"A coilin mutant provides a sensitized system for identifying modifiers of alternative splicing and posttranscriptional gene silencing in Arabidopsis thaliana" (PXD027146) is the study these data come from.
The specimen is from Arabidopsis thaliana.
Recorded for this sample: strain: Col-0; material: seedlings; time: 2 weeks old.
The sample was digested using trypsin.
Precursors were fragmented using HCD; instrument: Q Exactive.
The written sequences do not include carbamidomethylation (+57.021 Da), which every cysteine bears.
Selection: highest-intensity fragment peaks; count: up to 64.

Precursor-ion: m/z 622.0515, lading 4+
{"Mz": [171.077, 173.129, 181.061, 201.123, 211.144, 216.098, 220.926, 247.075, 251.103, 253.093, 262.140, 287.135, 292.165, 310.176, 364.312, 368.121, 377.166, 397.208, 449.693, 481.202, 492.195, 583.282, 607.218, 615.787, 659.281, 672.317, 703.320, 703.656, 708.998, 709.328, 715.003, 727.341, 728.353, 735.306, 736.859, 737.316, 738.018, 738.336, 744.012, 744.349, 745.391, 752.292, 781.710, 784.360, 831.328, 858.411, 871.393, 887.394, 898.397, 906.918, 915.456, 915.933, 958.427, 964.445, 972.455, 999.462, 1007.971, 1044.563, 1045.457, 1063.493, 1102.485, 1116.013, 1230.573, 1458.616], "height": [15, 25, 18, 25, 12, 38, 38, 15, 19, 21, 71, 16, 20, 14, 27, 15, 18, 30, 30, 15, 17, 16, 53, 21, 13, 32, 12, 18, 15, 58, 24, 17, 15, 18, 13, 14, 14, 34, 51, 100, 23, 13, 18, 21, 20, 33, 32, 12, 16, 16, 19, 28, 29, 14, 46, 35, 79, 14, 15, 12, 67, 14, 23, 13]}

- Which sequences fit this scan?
  AALSQANNGWNKKGSSSGGSWSYK
P(correct): 99%
Close rivals: n/a

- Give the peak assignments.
  - LS-CO internal, 173.13
- LS internal, 201.12
- SQ internal, 216.10
- SY internal, 251.10
- SQA internal, 287.14
- y2-H2O, 292.17
- y2, 310.18
- y3, 397.21
- y4, 583.28
- y12++, 615.79
- y19+++, 672.32
- y6-H2O, 709.33
- y20+++, 715.00
- y6, 727.34
- y14-NH3++, 728.35
- y14++, 736.86
- y21+++, 744.01
- y21+++ 13C, 744.35
- y22+++, 781.71
- y7, 784.36
- y16++, 858.41
- y8, 871.39
- y17-NH3++, 906.92
- y9, 958.43
- y18++, 972.46
- y19-NH3++, 999.46
- y19++, 1007.97
- y10, 1045.46
- y20-NH3++, 1063.49
- y11, 1102.49
- y12, 1230.57